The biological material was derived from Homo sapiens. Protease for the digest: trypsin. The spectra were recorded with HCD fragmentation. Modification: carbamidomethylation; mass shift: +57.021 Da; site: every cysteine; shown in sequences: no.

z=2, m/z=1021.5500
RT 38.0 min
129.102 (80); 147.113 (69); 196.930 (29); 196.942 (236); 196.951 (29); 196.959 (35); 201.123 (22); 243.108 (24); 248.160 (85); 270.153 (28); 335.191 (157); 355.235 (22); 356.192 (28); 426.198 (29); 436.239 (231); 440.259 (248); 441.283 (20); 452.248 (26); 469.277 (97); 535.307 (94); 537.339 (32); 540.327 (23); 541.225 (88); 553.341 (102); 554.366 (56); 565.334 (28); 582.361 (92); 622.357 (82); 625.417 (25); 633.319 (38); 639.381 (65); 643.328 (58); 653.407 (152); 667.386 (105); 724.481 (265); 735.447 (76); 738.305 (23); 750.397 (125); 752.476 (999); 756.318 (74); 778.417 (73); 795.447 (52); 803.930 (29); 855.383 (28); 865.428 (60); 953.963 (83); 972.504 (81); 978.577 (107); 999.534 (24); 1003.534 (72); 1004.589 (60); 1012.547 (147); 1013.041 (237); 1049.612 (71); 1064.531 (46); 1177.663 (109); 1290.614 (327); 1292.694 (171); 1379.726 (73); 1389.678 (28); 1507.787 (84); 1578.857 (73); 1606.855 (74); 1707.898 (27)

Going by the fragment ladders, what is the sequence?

Neutral precursor mass: 2041.085 Da, from m/z 1021.5500 at charge 2+.

Beginning at water plus a proton (19.018), read the y ions from the C-terminus:
y1 147.113: +128.095 = K
y2 248.160: +101.047 = T
y3 335.191: +87.031 = S
y4 436.239: +101.048 = T
y5 535.307: +99.068 = V
y7 750.397: +215.090 = maybe N + T, or Q + S; order not shown
y8 865.428: +115.031 = D
y 1290.614: +425.186 = a stretch that the mass alone does not identify
y 1389.678: +99.064 = V
The last y ion falls 652.41 short of MH+, which corresponds to a stretch that the mass alone does not identify

b series, read from the N-terminus, starting from a proton (1.007):
b 540.327: +539.320 = a stretch that the mass alone does not identify
b 653.407: +113.080 = L/I
b 752.476: +99.069 = V
b 978.577: +226.101 = maybe E + P; order not shown
b 1049.612: +71.035 = A
b 1177.663: +128.051 = Q
b 1292.694: +115.031 = D
b 1379.726: +87.032 = S
b 1507.787: +128.061 = Q
b 1606.855: +99.068 = V
b 1707.898: +101.043 = T
Delta (MH+ - H2O - last b): 316.18 = a stretch that the mass alone does not identify

Combined: [gap 539.320]LV[gap 226.101]AQDSQVTSTK. These steps give only the mass of each gap. Read L as L or I.

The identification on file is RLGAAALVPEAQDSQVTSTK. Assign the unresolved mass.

RLGAAA accounts for the 539.320 gap (calc. 539.318).
PE accounts for the 226.101 gap (calc. 226.095).
Total: 2041.080 Da calculated, 2041.085 Da from the precursor.

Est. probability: 0.99
Ion assignments:
129.102 y1-H2O
147.113 y1
201.123 int. VT
248.160 y2
335.191 y3
355.235 int. AALV
426.198 int. PEAQ
436.239 y4
535.307 y5
540.327 b6
541.225 int. PEAQD
625.417 a7
653.407 b7
724.481 a8
735.447 b8-NH3
750.397 y7
752.476 b8
803.930 b16^2
865.428 y8
978.577 b10
1012.547 precursor-H2O^2
1013.041 precursor-NH3^2
1049.612 b11
1177.663 b12
1290.614 y12
1292.694 b13
1379.726 b14
1389.678 y13
1507.787 b15
1578.857 a16
1606.855 b16
1707.898 b17